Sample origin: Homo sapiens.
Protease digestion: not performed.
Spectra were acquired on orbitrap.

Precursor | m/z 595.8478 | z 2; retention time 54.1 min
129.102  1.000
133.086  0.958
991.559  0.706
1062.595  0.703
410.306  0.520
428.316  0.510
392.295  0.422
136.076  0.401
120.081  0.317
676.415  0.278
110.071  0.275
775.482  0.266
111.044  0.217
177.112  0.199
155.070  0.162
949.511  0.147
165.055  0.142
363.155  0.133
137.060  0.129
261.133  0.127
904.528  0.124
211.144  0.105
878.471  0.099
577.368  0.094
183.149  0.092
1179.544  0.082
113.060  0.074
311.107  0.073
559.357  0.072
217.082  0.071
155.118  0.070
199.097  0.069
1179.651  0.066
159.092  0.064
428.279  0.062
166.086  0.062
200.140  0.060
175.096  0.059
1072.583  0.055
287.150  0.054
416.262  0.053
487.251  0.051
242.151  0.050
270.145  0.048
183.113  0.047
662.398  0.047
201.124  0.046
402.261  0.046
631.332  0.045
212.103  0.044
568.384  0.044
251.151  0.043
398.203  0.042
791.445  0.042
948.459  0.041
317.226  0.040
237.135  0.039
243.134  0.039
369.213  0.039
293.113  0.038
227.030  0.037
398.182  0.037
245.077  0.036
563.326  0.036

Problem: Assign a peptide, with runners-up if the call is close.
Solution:
#1 KASEVFLQRL (confidence 0.98)

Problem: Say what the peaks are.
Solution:
imm F	120.08
b2-17	183.11
b2	200.14
b3-17	270.15
b4-18	398.20
y3	416.26
y5	676.42
y6	775.48
y7	904.53
y8	991.56
y9	1062.60

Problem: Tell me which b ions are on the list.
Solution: b2.